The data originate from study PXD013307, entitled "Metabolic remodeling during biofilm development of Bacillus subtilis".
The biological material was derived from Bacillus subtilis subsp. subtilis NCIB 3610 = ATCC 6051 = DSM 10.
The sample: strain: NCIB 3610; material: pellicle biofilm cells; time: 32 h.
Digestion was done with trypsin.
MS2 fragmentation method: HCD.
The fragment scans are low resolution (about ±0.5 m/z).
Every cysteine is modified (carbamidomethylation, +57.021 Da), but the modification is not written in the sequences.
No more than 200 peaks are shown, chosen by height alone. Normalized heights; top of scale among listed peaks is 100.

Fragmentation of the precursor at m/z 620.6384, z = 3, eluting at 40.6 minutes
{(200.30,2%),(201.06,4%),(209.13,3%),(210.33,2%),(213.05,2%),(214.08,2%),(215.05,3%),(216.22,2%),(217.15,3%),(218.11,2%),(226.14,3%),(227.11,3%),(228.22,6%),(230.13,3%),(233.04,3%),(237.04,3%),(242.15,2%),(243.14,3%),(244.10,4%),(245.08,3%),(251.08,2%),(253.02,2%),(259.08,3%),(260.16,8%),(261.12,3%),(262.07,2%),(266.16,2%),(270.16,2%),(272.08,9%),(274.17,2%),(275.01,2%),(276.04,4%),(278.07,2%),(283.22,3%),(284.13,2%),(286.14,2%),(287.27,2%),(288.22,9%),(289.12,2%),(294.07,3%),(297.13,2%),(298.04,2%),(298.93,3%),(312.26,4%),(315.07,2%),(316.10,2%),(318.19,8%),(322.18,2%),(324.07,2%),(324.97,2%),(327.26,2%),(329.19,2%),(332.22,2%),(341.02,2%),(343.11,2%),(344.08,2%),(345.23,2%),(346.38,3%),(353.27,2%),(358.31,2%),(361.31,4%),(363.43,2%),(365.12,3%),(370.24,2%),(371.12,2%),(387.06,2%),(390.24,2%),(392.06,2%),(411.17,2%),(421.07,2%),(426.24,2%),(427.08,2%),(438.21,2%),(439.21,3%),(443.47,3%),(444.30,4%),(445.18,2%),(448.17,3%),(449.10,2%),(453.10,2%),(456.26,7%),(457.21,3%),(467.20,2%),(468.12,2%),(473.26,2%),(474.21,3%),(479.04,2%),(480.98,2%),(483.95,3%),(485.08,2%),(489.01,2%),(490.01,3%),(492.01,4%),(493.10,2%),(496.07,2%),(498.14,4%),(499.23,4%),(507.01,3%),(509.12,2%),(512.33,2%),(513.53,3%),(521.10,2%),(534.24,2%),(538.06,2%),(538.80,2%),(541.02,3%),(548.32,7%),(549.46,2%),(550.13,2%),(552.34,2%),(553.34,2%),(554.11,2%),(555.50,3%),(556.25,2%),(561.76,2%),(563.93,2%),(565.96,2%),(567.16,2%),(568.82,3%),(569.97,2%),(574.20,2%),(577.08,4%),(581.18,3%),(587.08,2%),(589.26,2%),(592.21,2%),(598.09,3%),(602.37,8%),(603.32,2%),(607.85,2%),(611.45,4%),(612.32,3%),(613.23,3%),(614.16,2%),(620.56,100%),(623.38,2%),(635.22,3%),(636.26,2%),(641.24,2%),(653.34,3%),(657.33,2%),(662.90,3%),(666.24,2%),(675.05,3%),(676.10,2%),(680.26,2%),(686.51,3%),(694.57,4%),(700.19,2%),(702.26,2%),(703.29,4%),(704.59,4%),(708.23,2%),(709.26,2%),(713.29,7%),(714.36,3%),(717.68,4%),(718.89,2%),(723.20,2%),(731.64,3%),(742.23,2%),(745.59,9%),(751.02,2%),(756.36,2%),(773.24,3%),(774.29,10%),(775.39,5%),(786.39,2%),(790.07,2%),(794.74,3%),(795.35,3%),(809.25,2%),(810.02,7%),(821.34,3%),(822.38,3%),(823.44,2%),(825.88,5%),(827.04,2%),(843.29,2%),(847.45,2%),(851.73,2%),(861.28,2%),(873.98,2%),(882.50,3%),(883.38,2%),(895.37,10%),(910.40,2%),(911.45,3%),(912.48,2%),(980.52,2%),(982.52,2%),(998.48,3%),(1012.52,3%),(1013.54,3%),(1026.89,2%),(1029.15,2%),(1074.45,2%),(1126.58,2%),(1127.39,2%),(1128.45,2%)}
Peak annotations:
- y2, 294.07
- y3, 365.12
- y4, 512.33
- y5, 613.23
- y6, 700.19
- y7, 847.45
- y13^2+, 745.59
- y14^2+, 795.35
- b3, 272.08
- b6, 635.22
- b13^2+, 675.05
- a3, 244.10
Peptide: TGLVTYSGPHFSTFAM(ox)K
Estimated confidence: 0.99
Chemical formula: C85H126N20O25S
Mass error: +0.5 ppm
Bond coverage: 9 of 16
Source protein: Putative carboxypeptidase YocD (yocD, O35046)
Order not shown by the fragments: T1-L3, T5-Y6, S7-H10, M16-K17